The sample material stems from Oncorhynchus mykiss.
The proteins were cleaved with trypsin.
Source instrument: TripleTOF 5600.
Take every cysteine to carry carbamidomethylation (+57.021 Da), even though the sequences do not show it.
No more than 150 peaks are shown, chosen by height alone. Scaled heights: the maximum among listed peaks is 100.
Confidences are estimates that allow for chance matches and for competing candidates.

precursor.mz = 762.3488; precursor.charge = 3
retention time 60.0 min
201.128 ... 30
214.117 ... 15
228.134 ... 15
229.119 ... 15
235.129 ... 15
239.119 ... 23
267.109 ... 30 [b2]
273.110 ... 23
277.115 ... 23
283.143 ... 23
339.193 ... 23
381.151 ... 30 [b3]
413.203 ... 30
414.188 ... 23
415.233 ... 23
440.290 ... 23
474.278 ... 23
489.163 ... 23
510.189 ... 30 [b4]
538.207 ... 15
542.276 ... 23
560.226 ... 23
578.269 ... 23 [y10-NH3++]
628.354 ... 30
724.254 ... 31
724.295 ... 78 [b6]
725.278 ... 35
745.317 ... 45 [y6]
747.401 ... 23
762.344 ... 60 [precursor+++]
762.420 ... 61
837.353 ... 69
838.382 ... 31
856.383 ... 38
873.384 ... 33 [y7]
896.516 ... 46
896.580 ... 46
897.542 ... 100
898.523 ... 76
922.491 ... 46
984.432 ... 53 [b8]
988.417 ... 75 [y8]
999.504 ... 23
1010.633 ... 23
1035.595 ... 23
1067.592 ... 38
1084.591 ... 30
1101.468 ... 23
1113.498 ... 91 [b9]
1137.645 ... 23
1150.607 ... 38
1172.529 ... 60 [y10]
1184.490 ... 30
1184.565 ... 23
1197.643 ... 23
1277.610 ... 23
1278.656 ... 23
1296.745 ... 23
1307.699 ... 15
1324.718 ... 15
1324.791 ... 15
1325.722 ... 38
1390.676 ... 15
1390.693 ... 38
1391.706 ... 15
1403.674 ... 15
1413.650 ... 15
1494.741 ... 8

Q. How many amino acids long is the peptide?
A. 19 amino acid residues.

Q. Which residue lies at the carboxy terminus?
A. Lysine (K).

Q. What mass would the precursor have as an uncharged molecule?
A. The expression (m/z − 1.00728) × 3 evaluates to 2284.025 Da.

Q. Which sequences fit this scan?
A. HENEVDLFEAIDQNESMHK, highly likely, 90%

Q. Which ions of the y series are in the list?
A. y6, y7, y8 and y10.